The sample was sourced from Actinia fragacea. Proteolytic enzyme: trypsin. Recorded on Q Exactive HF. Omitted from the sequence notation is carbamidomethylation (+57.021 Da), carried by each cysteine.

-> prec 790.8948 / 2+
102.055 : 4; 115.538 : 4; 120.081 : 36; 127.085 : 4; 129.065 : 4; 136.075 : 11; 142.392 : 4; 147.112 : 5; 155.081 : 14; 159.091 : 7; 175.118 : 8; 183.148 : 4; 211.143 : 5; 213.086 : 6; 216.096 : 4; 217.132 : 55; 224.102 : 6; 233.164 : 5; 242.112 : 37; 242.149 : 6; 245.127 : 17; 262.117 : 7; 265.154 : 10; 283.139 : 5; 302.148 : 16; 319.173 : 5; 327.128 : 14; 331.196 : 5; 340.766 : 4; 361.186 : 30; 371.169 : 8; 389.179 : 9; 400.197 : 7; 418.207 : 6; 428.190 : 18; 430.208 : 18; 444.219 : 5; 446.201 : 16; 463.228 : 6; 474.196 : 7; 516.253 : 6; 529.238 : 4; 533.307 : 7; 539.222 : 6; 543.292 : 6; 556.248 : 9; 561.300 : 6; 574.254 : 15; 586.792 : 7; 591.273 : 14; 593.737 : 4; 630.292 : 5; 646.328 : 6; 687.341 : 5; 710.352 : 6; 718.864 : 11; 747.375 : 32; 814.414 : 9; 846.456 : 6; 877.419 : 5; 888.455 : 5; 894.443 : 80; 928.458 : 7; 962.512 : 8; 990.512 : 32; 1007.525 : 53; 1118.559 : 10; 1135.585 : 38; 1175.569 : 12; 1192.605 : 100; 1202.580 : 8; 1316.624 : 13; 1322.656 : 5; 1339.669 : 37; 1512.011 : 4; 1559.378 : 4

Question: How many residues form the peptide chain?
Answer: 14 residues in total.

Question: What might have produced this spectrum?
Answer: SGPFGQIFRPDNFV
Est. probability: 99%

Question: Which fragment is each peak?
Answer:
120.081: F immonium
127.085: internal GP-CO
155.081: internal GP
213.086: internal PD
217.132: internal PF-CO
224.102: b(3)-H2O
242.112: b(3)
242.149: internal QI
245.127: internal PF
262.117: internal NF
265.154: y(2)
302.148: internal GPF
327.128: internal PDN
361.186: y(3)-H2O
371.169: b(4)-H2O
389.179: b(4)
418.207: a(5)
428.190: b(5)-H2O
430.208: internal PFGQ
446.201: b(5)
474.196: internal PDNF
516.253: internal FRPD
543.292: internal PFGQI
556.248: b(6)-H2O
574.254: b(6)
591.273: y(5)
687.341: b(7)
710.352: y(12)-NH3++
718.864: y(12)++
747.375: y(6)
877.419: y(7)-NH3
894.443: y(7)
962.512: a(9)
990.512: b(9)
1007.525: y(8)
1118.559: y(9)-NH3
1135.585: y(9)
1175.569: y(10)-NH3
1192.605: y(10)
1202.580: b(11)
1316.624: b(12)
1322.656: y(11)-NH3
1339.669: y(11)

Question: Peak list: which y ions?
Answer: y2, y5, y6, y7, y8, y9, y10, y11 and y12.

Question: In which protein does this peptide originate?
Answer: Tubulin beta chain (LOC116303497, A0A6P8IPW0, Actinia tenebrosa), residues 78 to 91; it is shared, with other genes numbering 3.

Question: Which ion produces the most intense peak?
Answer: m/z 1192.605 is y(10): the last 10 residues (GQIFRPDNFV), charge 1+.

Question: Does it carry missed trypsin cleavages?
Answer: No site was missed.